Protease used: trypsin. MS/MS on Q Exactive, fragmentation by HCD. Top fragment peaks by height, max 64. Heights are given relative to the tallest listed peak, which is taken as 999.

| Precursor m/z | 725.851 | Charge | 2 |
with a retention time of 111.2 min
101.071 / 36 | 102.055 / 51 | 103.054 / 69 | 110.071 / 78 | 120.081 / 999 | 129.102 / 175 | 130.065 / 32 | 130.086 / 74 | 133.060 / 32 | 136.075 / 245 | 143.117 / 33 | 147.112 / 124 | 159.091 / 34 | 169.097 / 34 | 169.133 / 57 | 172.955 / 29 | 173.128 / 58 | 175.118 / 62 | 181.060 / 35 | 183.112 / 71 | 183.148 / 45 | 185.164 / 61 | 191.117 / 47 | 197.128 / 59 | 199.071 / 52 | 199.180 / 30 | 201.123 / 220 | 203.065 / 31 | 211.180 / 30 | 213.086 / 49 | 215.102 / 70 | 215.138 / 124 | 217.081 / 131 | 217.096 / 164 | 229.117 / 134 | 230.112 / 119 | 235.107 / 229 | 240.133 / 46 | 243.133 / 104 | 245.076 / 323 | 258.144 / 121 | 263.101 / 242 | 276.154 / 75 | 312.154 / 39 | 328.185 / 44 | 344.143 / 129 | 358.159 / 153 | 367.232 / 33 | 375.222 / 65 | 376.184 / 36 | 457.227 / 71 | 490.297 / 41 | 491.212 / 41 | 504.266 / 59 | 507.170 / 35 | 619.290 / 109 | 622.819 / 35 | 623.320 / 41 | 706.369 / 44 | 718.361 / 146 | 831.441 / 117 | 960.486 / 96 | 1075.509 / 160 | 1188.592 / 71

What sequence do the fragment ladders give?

The precursor, m/z 725.851 with charge state 2+, has neutral mass 1449.687 Da.

y ladder from the C-terminus, baseline water + proton = 19.018:
y1 147.112: +128.094 = K
y2 276.154: +129.042 = E
y3 375.222: +99.068 = V
y4 504.266: +129.044 = E
y5 619.290: +115.024 = D
y6 718.361: +99.071 = V
y7 831.441: +113.080 = L/I
y8 960.486: +129.045 = E
y9 1075.509: +115.023 = D
y10 1188.592: +113.083 = L/I
Interval from the last y ion to the full peptide (MH+): 262.10 = possibly D + F (order not shown)

b series read N-terminus first; origin at a proton (1.007):
b2 263.101: +262.094 = possibly D + F, or M + M (order not shown)
b3 376.184: +113.083 = L/I
b4 491.212: +115.028 = D

Result: {262.094}LDELVDEVEK, incomplete where a mass is shown. I and L are not distinguished.

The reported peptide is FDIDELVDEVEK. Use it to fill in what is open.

The gap of 262.094 is FD, calculated 262.095.
Peptide mass: 1449.688 Da (calculated).

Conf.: very high, 99%
Marked peaks:
| m/z | ion |
|---|---|
| 120.081 | immonium F |
| 245.076 | int DE |
| 263.101 | b(2) |
| 235.107 | a(2) |
| 201.123 | int DI-28 |
| 129.102 | y(1)-18 |
| 1075.509 | y(9) |
| 358.159 | int IDE |
| 718.361 | y(6) |
| 229.117 | int DI |
| 217.081 | int DE-28 |
| 344.143 | int DID |
| 147.112 | y(1) |
| 215.138 | int EL-28 |
| 258.144 | y(2)-18 |
| 831.441 | y(7) |
| 619.290 | y(5) |
| 243.133 | int EL |
| 960.486 | y(8) |
| 276.154 | y(2) |
| 130.086 | y(1)-17 |
| 457.227 | int DELV |
| 1188.592 | y(10) |
| 215.102 | int VD |
| 375.222 | y(3) |
| 504.266 | y(4) |
| 102.055 | immonium E |
| 328.185 | int LVD |
| 491.212 | b(4) |
| 376.184 | b(3) |